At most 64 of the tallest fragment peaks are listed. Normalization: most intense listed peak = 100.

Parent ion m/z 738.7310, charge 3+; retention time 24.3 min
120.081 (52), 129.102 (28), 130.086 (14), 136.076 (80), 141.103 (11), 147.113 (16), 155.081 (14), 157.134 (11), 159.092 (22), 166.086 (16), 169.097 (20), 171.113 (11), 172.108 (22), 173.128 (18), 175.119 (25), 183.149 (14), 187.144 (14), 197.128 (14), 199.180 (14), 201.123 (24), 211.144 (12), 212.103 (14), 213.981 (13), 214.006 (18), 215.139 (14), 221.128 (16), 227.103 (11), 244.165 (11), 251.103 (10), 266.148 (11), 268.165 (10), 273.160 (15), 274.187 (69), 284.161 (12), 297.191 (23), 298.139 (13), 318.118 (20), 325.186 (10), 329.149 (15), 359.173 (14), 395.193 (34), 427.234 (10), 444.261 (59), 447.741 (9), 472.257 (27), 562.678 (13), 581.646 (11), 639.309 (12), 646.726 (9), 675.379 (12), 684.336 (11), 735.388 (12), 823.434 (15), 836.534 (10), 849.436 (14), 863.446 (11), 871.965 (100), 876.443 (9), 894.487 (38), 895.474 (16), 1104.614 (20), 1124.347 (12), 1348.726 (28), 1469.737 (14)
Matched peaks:
175.119	y1 +R
274.187	y2 +V
684.336	y6
894.487	y8 +PI
447.741	y8^2
1104.614	y10 +PL
1348.726	y12 +PF
823.434	y15^2 +PAE
871.965	y16^2 +P
359.173	b4
472.257	b5 +L
863.446	y16-NH3^2
444.261	a5
212.103	int GPG
266.148	int PPA
268.165	int PGL
298.139	int PAE
325.186	int GPGL
395.193	int PPAE
639.309	int PPAEPF
120.081	F immonium
Proposed peptide: FGPGLPPAEPFPLPIHTGDVR (90%)
Formula: C105H156N26O27
Calculated monoisotopic mass: 2213.1633 Da
Precursor mass error: +3.5 ppm
Intensity explained: 46%
Order not fixed by the main ion series: F1-G4, P7-E9, P10-F11, P12-L13, P14-I15, H16-D19

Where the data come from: Cleavage enzyme: trypsin. Instrument and fragmentation method: Q Exactive HF, HCD.